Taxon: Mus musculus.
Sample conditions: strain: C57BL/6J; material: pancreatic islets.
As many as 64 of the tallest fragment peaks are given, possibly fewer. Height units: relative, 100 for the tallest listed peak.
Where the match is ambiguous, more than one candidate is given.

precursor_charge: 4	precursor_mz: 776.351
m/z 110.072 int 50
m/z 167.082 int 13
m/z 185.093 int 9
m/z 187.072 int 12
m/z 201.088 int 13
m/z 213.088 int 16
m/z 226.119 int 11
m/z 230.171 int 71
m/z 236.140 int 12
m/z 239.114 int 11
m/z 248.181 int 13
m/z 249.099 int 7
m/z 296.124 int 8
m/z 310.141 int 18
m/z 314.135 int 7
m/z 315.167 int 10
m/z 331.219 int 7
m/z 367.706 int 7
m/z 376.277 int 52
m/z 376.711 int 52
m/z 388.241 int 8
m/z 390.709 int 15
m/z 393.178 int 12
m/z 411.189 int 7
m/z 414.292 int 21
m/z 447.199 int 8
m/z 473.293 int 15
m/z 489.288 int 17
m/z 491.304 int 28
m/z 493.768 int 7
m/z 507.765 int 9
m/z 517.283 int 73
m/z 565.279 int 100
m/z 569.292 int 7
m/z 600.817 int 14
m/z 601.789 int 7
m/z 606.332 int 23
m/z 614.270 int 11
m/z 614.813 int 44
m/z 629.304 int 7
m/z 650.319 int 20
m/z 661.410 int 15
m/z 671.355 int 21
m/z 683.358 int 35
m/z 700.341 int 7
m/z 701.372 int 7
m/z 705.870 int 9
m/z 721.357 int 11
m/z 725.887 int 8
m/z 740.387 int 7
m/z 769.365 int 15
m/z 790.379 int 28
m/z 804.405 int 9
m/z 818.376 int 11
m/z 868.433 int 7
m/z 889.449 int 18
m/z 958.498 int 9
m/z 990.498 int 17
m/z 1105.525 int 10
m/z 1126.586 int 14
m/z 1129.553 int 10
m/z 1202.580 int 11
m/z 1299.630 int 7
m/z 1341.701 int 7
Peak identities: 376.277: y(1) +K[+229.1629], 491.304: y(2) +D, 606.332: y(3) +D, 721.357: y(4) +D, 331.219: b(1) +[+229.1629]-T, 388.241: b(2) +G, 517.283: b(3) +E, 614.270: b(9)++, 473.293: y(2)-H2O, 790.379: y(5)-H3PO4, 889.449: y(6)-H3PO4, 990.498: y(7)-H3PO4, 1105.525: y(8)-H3PO4, 1202.580: y(9)-H3PO4, 601.789: y(9)-H3PO4++, 1299.630: y(10)-H3PO4, 650.319: y(10)-H3PO4++, 683.358: b(5)-H3PO4, 507.765: b(8)-H3PO4++, 1129.553: b(9)-H3PO4, 565.279: b(9)-H3PO4++, 614.813: b(10)-H3PO4++, 1341.701: b(11)-H3PO4, 671.355: b(11)-H3PO4++, 804.405: b(13)-H3PO4++, 489.288: a(3), 185.093: internal-PD-CO, 187.072: internal-GE, 213.088: internal-PD, 296.124: internal-PDT-H2O, 310.141: internal-PPD, 314.135: internal-PDT, 411.189: internal-PPDT, 447.199: internal-PPHD, 110.072: Imm-H, 230.171: whole tag
Call: [+229.1629]-TGEPS[+79.9663]PPHDVLHEPPDTVS[+79.9663]DDDK[+229.1629]
Reliability: 98%
Alternatives: -
Molecular formula: C121[13C]8H200N30[15N]2O52P2
Theoretical neutral mass: 3101.3674 Da
Backbone bonds with an ion: 8 of 22
Protein match: RalA-binding protein 1 (Ralbp1, Q62172)
Position in protein: 44-66
Measured neutral mass: 3101.375 Da
Order taken from the database: P4-D9, V10-S19